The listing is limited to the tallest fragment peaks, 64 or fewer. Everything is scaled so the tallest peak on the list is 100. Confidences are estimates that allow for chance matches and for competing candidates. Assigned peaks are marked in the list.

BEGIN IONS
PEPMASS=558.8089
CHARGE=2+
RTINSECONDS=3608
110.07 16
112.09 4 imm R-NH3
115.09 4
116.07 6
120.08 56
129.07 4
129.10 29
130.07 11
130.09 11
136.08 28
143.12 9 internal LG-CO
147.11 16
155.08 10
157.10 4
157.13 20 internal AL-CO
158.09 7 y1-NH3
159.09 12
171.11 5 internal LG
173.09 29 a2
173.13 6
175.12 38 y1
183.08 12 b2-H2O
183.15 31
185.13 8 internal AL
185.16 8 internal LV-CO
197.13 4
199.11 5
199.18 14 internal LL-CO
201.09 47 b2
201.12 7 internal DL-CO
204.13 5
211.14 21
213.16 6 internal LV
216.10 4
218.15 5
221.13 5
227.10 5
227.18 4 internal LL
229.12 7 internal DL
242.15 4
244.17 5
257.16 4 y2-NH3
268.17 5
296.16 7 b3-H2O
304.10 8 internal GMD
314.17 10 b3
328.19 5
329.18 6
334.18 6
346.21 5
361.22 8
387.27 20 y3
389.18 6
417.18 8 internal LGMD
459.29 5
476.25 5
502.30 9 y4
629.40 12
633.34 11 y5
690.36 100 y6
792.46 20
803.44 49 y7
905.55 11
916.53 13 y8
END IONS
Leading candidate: EALLGMDLVR, probability 99%
Modified residues: none; Chemical formula: C48H85N13O15S; Theoretical neutral mass: 1115.6009 Da; Error: +2.1 ppm; Backbone bonds with an ion: 7 of 9; Precursor neutral mass: 1115.603 Da; Residues whose order the peaks leave open: E1-A2, L8-V9
Another precursor seems to contribute: LPLYGLLQAK, charge 2, m/z 558.35; its peaks: y1 147.11, b2 211.14, y2 218.15, y3 346.21, y4 459.29, y7 792.46, y8 905.55

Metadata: The sample was obtained from Oryctolagus cuniculus. Conditions of this sample: material: brain-derived extracellular vesicles. Peptides were produced with trypsin as the protease. Data acquired on Orbitrap Exploris 240.